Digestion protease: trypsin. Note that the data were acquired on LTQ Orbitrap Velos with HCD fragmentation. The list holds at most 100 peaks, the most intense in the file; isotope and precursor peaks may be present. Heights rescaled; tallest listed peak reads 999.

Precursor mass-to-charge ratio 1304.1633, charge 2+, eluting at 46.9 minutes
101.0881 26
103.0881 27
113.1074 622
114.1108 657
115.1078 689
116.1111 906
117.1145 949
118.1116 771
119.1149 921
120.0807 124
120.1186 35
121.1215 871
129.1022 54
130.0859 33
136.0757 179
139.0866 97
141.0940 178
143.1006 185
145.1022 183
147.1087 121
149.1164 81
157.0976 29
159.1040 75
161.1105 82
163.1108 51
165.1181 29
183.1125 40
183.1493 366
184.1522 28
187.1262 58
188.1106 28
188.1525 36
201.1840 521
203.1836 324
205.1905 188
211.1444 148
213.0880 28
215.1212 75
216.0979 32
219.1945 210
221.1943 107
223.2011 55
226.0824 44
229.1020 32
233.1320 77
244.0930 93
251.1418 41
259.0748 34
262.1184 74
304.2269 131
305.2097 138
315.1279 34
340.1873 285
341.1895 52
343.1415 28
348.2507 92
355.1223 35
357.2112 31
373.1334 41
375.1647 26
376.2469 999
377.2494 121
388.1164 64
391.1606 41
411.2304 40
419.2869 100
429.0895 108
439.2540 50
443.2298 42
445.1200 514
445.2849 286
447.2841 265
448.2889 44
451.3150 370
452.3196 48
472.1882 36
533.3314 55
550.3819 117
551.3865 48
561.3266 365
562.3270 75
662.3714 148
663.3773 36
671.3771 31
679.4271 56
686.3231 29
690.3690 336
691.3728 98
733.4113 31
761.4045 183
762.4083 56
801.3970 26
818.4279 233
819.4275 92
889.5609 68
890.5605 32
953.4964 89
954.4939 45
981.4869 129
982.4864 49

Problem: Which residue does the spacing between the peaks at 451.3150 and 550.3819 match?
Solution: Delta = 99.0669; match: valine (V) (residue mass 99.0684).

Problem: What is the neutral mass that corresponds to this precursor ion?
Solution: Result 2606.312 Da; calc: (m/z − 1.00728) × 2.

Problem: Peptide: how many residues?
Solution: 18 residues.

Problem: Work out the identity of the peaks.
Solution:
m/z 451.3150: y1
m/z 550.3819: y2
m/z 679.4271: y3
m/z 889.5609: y5
m/z 376.2469: b1
m/z 447.2841: b2
m/z 561.3266: b3
m/z 690.3690: b4
m/z 761.4045: b5
m/z 818.4279: b6
m/z 981.4869: b7
m/z 801.3970: b6-NH3
m/z 348.2507: a1
m/z 419.2869: a2
m/z 533.3314: a3
m/z 662.3714: a4
m/z 733.4113: a5
m/z 953.4964: a7
m/z 315.1279: internal ANE
m/z 340.1873: internal PIE
m/z 355.1223: internal NEE-H2O
m/z 373.1334: internal NEE
m/z 391.1606: internal FNE
m/z 439.2540: internal PIEV
m/z 136.0757: immonium Y
m/z 305.2097: tag ion
m/z 113.1074: tag reporter
m/z 114.1108: tag reporter
m/z 115.1078: tag reporter
m/z 116.1111: tag reporter
m/z 117.1145: tag reporter
m/z 118.1116: tag reporter
m/z 119.1149: tag reporter
m/z 120.1186: tag reporter
m/z 121.1215: tag reporter
m/z 341.1895: internal PIE M+1
m/z 377.2494: b1 M+1
m/z 448.2889: b2 M+1
m/z 452.3196: y1 M+1
m/z 551.3865: y2 M+1
m/z 562.3270: b3 M+1
m/z 663.3773: a4 M+1
m/z 691.3728: b4 M+1
m/z 762.4083: b5 M+1
m/z 819.4275: b6 M+1
m/z 890.5605: y5 M+1
m/z 954.4939: a7 M+1
m/z 982.4864: b7 M+1

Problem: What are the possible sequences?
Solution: [iTRAQ8plex]-AANEAGYFNEEM[Oxidation]APIEVK[iTRAQ8plex], probability 99%

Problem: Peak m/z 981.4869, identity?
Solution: The signal at m/z 981.4869 corresponds to b7, namely the first 7 residues (AANEAGY), charge 1+.

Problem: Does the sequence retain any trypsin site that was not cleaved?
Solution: No, none.